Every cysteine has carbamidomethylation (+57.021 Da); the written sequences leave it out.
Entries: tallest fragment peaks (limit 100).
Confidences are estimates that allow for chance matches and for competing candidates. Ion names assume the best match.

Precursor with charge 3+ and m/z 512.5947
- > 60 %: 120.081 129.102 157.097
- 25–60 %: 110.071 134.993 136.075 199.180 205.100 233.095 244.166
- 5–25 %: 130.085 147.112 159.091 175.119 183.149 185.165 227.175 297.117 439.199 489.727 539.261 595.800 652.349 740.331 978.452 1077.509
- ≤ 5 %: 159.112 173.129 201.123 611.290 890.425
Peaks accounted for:
F immonium	120.081
a2	205.100
H immonium	110.071
int(LL-28)	199.180
b2	233.095
y7(2+)	439.199
y8(2+)	489.727
y6	740.331
y8	978.452
y9(2+)	539.261
y10(2+)	595.800
y1	175.119
int(LL)	227.175
y11(2+)	652.349
y9	1077.509
int(VT)	201.123
y5	611.290
int(VT-28)	173.129
Ranking:
1. TMLLVTHEMSFAR (60%)
2. TMIIVTHEMSFAR (25%)
3. TMILVTHEM(+15.99)AFAR (10%)
Observed mass: 1534.762 Da

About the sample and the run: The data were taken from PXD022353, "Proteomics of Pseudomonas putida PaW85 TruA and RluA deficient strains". Sampled organism(s): Pseudomonas putida KT2440. Experimental condition: strain: PaW85 (KT2440 isogenic); material: whole cells; genotype: wild type; medium: M9 glucose + casamino acids; time: mid-log phase. Protease: trypsin. Tandem mass spectra were obtained on LTQ Orbitrap XL.